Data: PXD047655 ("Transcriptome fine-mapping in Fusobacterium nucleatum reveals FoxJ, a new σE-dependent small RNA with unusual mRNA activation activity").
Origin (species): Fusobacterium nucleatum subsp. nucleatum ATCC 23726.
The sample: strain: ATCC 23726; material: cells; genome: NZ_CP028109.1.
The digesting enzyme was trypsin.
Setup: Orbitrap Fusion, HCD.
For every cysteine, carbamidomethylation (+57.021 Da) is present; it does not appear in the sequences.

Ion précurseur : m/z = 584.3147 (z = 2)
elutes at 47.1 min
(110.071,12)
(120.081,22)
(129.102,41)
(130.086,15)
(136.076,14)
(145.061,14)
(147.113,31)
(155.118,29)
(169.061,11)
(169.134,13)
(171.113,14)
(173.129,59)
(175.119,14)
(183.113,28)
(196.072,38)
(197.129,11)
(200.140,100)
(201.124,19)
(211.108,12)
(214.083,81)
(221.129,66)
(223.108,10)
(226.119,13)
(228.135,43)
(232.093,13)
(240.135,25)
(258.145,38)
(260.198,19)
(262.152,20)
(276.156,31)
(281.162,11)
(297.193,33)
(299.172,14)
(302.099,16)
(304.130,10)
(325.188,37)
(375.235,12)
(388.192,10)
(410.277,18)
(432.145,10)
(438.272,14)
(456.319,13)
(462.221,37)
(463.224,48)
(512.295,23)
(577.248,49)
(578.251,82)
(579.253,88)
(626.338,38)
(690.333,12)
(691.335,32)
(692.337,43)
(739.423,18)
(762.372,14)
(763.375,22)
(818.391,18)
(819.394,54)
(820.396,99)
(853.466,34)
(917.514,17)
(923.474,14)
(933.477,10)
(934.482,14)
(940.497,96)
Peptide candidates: {"NLSNLNHISR": 0.99}
Modified residues: none
Calculated monoisotopic mass: 1166.6156 Da
Precursor mass error: -0.7 ppm
Backbone bonds with an ion: 8 of 9
Source protein: Stage II sporulation protein E (rsbU, D5RCK9)
Residues: 112-121
Order not fixed by the main ion series: N1-L2
Fragment matches:
* 175.119 = y1
* 262.152 = y2
* 375.235 = y3
* 512.295 = y4
* 626.338 = y5
* 739.423 = y6
* 853.466 = y7
* 940.497 = y8
* 228.135 = b2
* 923.474 = y8-NH3
* 211.108 = b2-NH3
* 200.140 = a2
* 110.071 = imm H